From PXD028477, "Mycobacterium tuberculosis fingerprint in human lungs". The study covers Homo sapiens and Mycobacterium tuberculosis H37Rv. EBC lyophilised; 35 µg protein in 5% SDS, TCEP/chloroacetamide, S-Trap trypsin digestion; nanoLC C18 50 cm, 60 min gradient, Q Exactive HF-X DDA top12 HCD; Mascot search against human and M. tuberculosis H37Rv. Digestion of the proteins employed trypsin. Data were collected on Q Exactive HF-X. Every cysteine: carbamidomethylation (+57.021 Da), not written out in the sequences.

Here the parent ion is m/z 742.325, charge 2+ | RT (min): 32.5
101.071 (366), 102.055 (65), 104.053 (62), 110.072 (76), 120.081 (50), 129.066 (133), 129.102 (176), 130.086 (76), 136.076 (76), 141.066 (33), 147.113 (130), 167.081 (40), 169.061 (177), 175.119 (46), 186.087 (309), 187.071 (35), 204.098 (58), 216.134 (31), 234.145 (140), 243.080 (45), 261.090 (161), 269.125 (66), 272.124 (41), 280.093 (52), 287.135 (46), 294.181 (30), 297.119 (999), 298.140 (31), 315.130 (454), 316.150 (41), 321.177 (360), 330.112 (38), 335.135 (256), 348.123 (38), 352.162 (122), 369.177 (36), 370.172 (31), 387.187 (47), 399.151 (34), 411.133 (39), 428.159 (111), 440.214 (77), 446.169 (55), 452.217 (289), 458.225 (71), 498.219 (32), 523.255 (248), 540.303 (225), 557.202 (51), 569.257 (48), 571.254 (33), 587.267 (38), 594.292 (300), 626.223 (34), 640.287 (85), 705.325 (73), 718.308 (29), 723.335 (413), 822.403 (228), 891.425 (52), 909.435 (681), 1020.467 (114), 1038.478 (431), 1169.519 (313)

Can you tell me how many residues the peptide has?
The peptide is 14 residues long.

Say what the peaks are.
- immonium Q, 101.071
- a1, 102.055
- immonium M, 104.053
- y1-H2O, 129.102
- y1-NH3, 130.086
- y1, 147.113
- b2-H2O, 169.061
- internal GQ, 186.087
- b2, 187.071
- y2-H2O, 216.134
- y2, 234.145
- internal ME-H2O, 243.080
- internal ME, 261.090
- internal EAA, 272.124
- a3, 287.135
- b3-H2O, 297.119
- internal ESV-H2O, 298.140
- b3, 315.130
- internal ESV, 316.150
- y3, 321.177
- internal MES-H2O, 330.112
- internal MES, 348.123
- internal SVEA, 387.187
- b4-H2O, 428.159
- b4, 446.169
- y4, 452.217
- y5, 523.255
- b5-H2O, 557.202
- y6, 594.292
- y12-H2O(2+), 640.287
- y7-H2O, 705.325
- y7, 723.335
- y8, 822.403
- y9-H2O, 891.425
- y9, 909.435
- y10-H2O, 1020.467
- y10, 1038.478
- y11, 1169.519

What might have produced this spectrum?
EGQMESVEAAMSSK, probability 99%